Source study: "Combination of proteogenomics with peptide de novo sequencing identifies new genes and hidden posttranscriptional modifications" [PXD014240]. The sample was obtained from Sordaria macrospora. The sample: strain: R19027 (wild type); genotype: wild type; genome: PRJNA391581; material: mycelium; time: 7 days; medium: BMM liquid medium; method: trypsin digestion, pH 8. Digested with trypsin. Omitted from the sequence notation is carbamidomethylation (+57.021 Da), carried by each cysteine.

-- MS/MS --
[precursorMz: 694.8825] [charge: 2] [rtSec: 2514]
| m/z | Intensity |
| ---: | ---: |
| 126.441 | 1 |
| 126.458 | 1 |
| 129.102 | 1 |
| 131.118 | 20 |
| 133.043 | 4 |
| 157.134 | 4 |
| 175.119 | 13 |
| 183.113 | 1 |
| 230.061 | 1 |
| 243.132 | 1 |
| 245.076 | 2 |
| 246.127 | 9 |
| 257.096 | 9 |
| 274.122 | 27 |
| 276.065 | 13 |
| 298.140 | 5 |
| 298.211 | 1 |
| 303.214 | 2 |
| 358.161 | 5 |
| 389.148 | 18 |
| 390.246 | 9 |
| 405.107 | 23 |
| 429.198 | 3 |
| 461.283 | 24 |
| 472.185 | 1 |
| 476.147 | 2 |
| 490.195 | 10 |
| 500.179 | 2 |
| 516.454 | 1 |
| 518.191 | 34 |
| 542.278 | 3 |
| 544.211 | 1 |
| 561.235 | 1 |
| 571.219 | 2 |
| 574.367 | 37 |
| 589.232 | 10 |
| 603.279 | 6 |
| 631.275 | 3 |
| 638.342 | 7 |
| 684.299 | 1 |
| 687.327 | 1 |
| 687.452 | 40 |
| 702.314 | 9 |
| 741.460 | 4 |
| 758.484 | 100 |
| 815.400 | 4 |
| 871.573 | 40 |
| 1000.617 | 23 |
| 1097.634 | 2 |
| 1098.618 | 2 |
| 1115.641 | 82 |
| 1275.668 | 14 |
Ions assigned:
| m/z | ion |
|---|---|
| 175.119 | y1 |
| 303.214 | y2 |
| 390.246 | y3 |
| 461.283 | y4 |
| 574.367 | y5 |
| 687.452 | y6 |
| 758.484 | y7 |
| 871.573 | y8 |
| 1000.617 | y9 |
| 1115.641 | y10 |
| 1275.668 | y11 |
| 638.342 | y11^2 |
| 274.122 | b2 |
| 389.148 | b3 |
| 518.191 | b4 |
| 631.275 | b5 |
| 702.314 | b6 |
| 815.400 | b7 |
| 741.460 | y7-17 |
| 1097.634 | y10-18 |
| 1098.618 | y10-17 |
| 500.179 | b4-18 |
| 684.299 | b6-18 |
| 246.127 | a2 |
| 490.195 | a4 |
| 603.279 | a5 |
| 243.132 | int(EI) |
| 245.076 | int(DE) |
| 276.065 | int(CD) |
| 298.211 | int(IAI) |
| 358.161 | int(DEI) |
| 405.107 | int(CDE) |
| 429.198 | int(DEIA) |
| 133.043 | immonium C(cam) |
Ranking:
1. ICDEIAIIASKR | secure
Formula: C59H105N17O19S; Monoisotopic mass: 1387.7493 Da; Precursor error: +0.8 ppm; Bonds covered: 11 of 11; Organism: Sordaria macrospora; Order taken from the database: none